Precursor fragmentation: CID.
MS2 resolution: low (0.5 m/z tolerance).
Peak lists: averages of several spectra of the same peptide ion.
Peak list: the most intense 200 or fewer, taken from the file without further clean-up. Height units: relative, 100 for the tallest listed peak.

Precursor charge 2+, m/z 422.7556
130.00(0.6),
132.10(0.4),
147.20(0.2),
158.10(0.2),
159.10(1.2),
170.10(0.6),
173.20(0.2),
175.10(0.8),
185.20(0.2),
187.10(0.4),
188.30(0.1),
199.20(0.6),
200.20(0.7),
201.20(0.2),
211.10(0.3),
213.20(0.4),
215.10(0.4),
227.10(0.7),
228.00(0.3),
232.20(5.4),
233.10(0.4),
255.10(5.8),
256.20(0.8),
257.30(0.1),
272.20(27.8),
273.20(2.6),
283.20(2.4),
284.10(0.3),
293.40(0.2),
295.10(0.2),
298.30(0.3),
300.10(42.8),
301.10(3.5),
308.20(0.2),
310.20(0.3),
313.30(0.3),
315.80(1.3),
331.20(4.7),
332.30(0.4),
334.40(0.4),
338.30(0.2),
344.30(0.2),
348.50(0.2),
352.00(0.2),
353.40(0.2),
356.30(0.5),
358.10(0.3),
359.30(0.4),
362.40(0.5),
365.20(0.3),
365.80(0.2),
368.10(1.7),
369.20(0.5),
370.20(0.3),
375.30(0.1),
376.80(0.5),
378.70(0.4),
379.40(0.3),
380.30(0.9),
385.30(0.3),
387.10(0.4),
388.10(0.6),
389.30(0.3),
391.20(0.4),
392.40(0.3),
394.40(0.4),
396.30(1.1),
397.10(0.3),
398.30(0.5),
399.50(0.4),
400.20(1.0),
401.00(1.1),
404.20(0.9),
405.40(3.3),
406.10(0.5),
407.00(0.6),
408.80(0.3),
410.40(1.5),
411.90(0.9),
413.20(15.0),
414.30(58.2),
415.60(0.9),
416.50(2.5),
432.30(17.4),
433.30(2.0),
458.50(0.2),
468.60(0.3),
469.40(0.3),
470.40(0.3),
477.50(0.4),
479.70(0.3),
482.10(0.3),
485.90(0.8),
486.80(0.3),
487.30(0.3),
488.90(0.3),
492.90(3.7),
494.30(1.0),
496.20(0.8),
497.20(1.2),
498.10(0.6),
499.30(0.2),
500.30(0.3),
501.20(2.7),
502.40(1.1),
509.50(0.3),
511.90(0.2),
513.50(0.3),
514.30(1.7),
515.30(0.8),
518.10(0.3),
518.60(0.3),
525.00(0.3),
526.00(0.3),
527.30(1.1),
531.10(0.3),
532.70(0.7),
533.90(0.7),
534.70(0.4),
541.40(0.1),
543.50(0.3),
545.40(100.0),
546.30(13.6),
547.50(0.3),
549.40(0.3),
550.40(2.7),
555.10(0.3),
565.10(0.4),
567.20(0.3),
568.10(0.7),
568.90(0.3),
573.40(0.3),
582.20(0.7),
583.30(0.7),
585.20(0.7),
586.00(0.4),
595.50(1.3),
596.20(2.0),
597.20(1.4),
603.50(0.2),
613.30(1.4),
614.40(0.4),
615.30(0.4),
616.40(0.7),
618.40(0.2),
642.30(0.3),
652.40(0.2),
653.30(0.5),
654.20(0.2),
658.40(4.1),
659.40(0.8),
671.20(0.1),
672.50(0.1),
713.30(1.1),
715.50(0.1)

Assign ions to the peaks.
y2 +GR at 232.20, y3 +V at 331.20, y4 +T at 432.30, y5 +I at 545.40, y6 +L at 658.40, b2 +WL at 300.10, b3 +I at 413.20, a2 at 272.20, y4 isotope at 433.30, y5 isotope at 546.30, y6 isotope at 659.40

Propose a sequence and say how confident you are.
WLITVGR
Est. probability: 99%

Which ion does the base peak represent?
Ion y5 is the peak at m/z 545.40: the last 5 residues (ITVGR), charge 1+.

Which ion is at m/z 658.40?
At m/z 658.40: y6, corresponding to the last 6 residues (LITVGR), charge 1+.

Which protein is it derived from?
Solute carrier family 22 member 12 (Slc22a12, Q3ZAV1), residues 285 to 291.